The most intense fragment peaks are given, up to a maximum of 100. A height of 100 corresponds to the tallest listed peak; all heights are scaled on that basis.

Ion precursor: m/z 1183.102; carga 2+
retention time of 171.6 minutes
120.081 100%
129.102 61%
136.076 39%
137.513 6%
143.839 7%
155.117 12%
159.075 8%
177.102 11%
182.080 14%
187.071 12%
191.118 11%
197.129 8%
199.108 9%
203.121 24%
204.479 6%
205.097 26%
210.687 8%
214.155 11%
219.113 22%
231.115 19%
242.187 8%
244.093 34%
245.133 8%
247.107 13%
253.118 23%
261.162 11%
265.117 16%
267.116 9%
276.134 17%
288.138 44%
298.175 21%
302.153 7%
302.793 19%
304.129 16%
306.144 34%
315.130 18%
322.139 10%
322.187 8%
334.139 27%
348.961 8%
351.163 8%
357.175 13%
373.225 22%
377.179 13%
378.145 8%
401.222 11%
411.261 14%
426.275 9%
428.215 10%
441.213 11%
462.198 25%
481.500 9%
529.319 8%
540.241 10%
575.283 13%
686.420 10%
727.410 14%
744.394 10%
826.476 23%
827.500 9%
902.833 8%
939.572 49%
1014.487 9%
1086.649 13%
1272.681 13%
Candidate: VMGLKPTVIFADQIMYTGFAY
Confidence: confident
Modified residues: none
Calculated monoisotopic mass: 2364.1898 Da
Share of listed intensity explained: 59%
Bond coverage: 11 of 20
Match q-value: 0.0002
Source protein: DNA-directed RNA polymerase subunit beta' (rpoC, B4EYU8)
Location: 611-631
Organism: Proteus mirabilis
Measured neutral mass: 2364.189 Da
Termini: one end was not made by the enzyme
Order not shown by the fragments: V1-M2, P6-T7, A11-D12, Q13-F19
Ion assignments: {"182.080": "y1", "253.118": "y2", "231.115": "b2", "288.138": "b3", "401.222": "b4", "529.319": "b5", "727.410": "b7", "826.476": "b8", "939.572": "b9", "1086.649": "b10", "1272.681": "b12", "540.241": "y5-18", "203.121": "a2", "373.225": "a4", "276.134": "int(GFA)", "298.175": "int(PTV)", "302.153": "int(MGL)", "304.129": "int(YTG-18)", "306.144": "int(TGF)", "315.130": "int(ADQ)", "322.139": "int(YTG)", "334.139": "int(FAD)", "357.175": "int(DQI)", "377.179": "int(TGFA)", "411.261": "int(PTVI)", "428.215": "int(ADQI)", "462.198": "int(FADQ)", "120.081": "immonium F", "136.076": "immonium Y"}

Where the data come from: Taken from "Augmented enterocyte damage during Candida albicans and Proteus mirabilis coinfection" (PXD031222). Species listed for the study: Candida albicans and Proteus mirabilis HI4320. Enzyme: trypsin. What were the spectra measured on? Q Exactive HF.